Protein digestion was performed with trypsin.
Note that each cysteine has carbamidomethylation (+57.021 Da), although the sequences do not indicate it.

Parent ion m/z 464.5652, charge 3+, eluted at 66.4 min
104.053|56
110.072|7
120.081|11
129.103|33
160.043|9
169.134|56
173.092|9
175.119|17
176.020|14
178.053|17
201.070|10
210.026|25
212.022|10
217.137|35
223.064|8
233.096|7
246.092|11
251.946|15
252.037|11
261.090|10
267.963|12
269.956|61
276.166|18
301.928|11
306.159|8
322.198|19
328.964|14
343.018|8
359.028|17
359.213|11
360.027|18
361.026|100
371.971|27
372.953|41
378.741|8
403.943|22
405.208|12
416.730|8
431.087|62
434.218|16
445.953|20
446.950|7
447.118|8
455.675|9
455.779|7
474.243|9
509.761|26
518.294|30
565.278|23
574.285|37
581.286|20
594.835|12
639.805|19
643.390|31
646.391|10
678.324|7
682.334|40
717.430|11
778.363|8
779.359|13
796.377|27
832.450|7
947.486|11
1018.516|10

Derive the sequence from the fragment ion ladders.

The 3+ precursor ion, m/z 464.5652, has neutral mass 1390.674 Da.

y ladder, read from the C-terminal end, beginning with water plus a proton (19.018):
y1 175.119: +156.101 = R
y2 276.166: +101.047 = T
y3 405.208: +129.042 = E
y4 518.294: +113.086 = L/I
y5 646.391: +128.097 = K
y6 717.430: +71.039 = A
y7 832.450: +115.020 = D
y8 947.486: +115.036 = D
y9 1018.516: +71.030 = A
What remains between the final y ion and the whole peptide (MH+)? 373.17 = a gap, left open

Reading, N- to C-terminus: (373.17 Da)ADDAKLETR (unresolved stretches are given as masses). L stands for leucine or isoleucine, which have the same mass.

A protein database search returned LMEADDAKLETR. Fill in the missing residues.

373.17 = LME (calculated 373.167)
Calculated mass 1390.676 Da; observed 1390.674 Da.

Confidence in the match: 99%
Fragment ions: imm. M = 104.053 | y1 = 175.119 | a2 = 217.137 | y2 = 276.166 | y6^2 = 359.213 | y3 = 405.208 | y7^2 = 416.730 | y8^2 = 474.243 | y9^2 = 509.761 | y4 = 518.294 | y10-H2O^2 = 565.278 | y10^2 = 574.285 | y11^2 = 639.805 | y5 = 646.391 | y6 = 717.430 | y7 = 832.450 | y8 = 947.486 | y9 = 1018.516